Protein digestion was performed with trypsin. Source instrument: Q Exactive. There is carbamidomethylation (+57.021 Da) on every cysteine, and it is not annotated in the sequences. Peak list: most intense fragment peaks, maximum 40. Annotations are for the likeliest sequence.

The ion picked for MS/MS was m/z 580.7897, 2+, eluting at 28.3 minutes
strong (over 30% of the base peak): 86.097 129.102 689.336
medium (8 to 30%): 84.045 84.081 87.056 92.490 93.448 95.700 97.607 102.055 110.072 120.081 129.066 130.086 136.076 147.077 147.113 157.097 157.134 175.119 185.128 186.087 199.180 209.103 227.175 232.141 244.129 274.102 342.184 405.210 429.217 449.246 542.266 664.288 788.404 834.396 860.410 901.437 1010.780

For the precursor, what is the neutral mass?
1159.565 Da, where the mass equals 2 times (m/z − 1.00728).

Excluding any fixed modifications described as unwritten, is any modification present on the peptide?
No modifications to list.

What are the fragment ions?
y1 175.119; y3 405.210; y4 542.266; y5 689.336; y6 788.404; b2 157.097; b8++ 429.217; a2 129.102; int. GES 274.102; immonium E-H2O 84.045; immonium E 102.055; immonium H 110.072; immonium F 120.081

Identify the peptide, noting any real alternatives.
VGESVFHTER, 99%

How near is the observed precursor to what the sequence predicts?
The calculated m/z is 580.7884, so the error is +2.3 ppm.

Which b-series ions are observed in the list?
b2 and b8.

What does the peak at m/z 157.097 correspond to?
That peak, m/z 157.097, is b2: the first 2 residues (VG), charge 1+.

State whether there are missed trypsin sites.
Count: 0.